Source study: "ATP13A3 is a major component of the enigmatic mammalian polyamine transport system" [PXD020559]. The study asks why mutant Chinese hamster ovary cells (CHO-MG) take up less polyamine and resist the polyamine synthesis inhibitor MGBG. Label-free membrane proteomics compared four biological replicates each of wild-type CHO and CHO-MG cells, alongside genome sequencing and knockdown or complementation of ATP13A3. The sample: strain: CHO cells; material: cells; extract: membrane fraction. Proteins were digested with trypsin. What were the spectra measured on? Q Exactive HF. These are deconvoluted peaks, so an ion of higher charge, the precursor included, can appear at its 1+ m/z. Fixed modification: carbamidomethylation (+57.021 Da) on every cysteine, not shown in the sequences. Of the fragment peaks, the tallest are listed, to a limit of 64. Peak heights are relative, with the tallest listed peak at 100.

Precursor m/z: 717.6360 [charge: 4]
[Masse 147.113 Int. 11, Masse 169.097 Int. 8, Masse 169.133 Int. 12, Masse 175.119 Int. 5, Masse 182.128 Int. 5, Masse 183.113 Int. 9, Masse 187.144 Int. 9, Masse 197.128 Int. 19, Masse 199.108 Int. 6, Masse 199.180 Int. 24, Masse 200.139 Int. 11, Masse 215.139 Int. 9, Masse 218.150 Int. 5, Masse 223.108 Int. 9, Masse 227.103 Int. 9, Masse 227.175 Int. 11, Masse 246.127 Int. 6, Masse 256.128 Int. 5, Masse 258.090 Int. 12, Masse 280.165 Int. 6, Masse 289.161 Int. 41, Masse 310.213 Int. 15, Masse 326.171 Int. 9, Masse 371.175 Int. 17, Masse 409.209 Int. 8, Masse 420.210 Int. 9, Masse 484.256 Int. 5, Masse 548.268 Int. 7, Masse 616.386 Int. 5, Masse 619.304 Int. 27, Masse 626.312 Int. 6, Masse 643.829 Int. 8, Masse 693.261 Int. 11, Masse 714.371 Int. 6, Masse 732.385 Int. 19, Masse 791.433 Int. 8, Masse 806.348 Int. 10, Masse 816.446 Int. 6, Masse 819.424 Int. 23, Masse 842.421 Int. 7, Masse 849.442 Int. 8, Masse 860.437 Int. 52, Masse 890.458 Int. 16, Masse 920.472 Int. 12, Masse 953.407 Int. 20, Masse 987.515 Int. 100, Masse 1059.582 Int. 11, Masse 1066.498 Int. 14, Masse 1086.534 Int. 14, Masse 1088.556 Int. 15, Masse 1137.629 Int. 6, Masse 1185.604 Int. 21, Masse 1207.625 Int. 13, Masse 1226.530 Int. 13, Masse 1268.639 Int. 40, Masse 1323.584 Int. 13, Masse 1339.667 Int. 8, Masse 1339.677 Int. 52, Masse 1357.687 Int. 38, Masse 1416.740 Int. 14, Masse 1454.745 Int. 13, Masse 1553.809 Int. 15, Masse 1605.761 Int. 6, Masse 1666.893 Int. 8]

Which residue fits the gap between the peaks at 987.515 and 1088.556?
Here the gap is 101.041, a match for threonine (T) with its residue mass of 101.048.

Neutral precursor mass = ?
The calculation (m/z − 1.00728) × 4 returns 2866.515 Da.

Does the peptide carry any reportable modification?
Nope.

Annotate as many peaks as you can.
147.113 [y1], 420.210 [y4], 548.268 [y5], 619.304 [y6], 819.424 [y8], 890.458 [y9], 987.515 [y10], 1088.556 [y11], 732.385 [b7], 860.437 [b8], 1086.534 [b10], 1185.604 [b11], 643.829 [b12^2], 1357.687 [b13], 1454.745 [b14], 1553.809 [b15], 1666.893 [b16], 169.097 [b2-H2O], 714.371 [b7-H2O], 842.421 [b8-H2O], 1268.639 [b12-H2O], 1339.677 [b13-H2O], 169.133 [PV-CO internal], 187.144 [IT-CO internal], 197.128 [PV internal], 199.108 [TP internal], 199.180 [LI-CO internal], 215.139 [IT internal], 227.103 [PE internal], 227.175 [LI internal], 256.128 [PAS internal], 310.213 [PVL internal], 326.171 [PEV internal]

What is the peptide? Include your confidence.
SVAHHTVQPEVTAPVLITPASIAQSGEK
Confidence: confident, 99%
Also possible: -

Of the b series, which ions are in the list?
b7, b8, b10, b11, b12, b13, b14, b15 and b16.

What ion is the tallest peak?
mz=987.515; ion=y10; description=the last 10 residues (PASIAQSGEK), charge 1+

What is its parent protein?
5'-(N(7)-methylguanosine 5'-triphospho)-[mRNA] hydrolase (A0A8C2MZY5), residues 298 to 325 (other genes whose proteins hold it: 1).

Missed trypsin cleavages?
Missed cleavages: none.